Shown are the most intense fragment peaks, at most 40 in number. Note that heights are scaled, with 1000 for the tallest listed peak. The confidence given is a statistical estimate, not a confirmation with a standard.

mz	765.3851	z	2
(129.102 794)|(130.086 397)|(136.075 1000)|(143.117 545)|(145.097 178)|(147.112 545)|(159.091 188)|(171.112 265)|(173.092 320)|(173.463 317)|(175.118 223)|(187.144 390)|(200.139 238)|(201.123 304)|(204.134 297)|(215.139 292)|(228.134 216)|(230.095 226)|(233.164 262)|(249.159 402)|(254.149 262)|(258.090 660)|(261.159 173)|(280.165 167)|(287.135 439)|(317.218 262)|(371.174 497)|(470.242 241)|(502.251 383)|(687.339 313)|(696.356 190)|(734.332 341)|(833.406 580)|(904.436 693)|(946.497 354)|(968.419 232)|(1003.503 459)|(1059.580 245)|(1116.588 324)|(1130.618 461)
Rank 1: GVPC[Carbamidomethyl]IVAVEQDASGK
Conf.: confident, 99%
PTMs: carbamidomethylation on C4
Precursor mass error: +0.1 ppm
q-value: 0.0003
Precursor neutral mass: 1528.756 Da
Residues whose order the peaks leave open: G1-V2, E9-S13
Identified fragments: 129.102 = a_2, 130.086 = y_1-NH3, 147.112 = y_1, 204.134 = y_2, 254.149 = b_3, 371.174 = int PC[Carbamidomethyl]I, 470.242 = int VPC[Carbamidomethyl]I, 502.251 = y_10++, 687.339 = y_13++, 734.332 = y_7, 833.406 = y_8, 904.436 = y_9, 1003.503 = y_10, 1116.588 = y_11
Another precursor seems to contribute: TANIALLHYTDGIK [z=2] - 173.092 = b_2, 287.135 = b_3, 317.218 = y_3, 696.356 = y_6, 946.497 = y_8, 1059.580 = y_9, 1130.618 = y_10

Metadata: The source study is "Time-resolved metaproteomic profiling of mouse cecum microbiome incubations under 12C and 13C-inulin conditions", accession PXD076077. For digestion, trypsin was used. For these measurements the instrument was Orbitrap Fusion and fragmentation was done by HCD.